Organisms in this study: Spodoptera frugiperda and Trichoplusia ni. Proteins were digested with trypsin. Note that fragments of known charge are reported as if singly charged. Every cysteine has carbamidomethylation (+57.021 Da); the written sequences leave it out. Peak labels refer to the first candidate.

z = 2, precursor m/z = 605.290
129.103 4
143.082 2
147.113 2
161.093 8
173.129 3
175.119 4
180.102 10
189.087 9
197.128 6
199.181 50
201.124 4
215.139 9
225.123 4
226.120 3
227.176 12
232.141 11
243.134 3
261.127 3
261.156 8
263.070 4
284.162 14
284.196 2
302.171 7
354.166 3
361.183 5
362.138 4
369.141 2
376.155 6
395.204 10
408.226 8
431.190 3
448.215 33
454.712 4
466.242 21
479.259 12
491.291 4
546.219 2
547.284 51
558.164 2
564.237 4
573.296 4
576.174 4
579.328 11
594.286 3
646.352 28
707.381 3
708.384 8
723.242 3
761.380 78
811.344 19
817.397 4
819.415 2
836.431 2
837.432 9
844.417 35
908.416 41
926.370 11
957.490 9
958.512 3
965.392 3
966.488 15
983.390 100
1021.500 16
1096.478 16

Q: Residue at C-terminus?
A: That is arginine (R).

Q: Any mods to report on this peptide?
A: Yes, this peptide has oxidation on M4.

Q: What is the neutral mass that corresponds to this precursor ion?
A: The neutral mass is 1208.565 Da, from (m/z − 1.00728) × 2.

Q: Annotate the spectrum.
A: y1 = 175.119; y2 = 232.141; y3 = 361.183; y4 = 448.215; y5 = 547.284; y6 = 646.352; y7 = 761.380; y8 = 908.416; y8 2+ = 454.712; y9 = 1021.500; b2 = 189.087; b3 = 302.171; b5 = 564.237; y8-CH4SO = 844.417; b3-H2O = 284.162; b5-H2O = 546.219; a2 = 161.093; precursor-CH4SO 2+ = 573.296; int SL-CO = 173.129; int SL = 201.124; int LM[+15.9949] = 261.127; int M[+15.9949]D = 263.070; int M[+15.9949]DV = 362.138; int LM[+15.9949]D = 376.155

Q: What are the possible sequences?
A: TSLM[+15.9949]DVVSEGR
Assignment confidence: confident
Next best: none

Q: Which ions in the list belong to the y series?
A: y1, y2, y3, y4, y5, y6, y7, y8 and y9.

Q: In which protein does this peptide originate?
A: REST corepressor 3 isoform X1 (LOC118268004, A0A9R0D2W7, Spodoptera frugiperda), residues 181 to 191 (not unique: other genes encoding it, 1).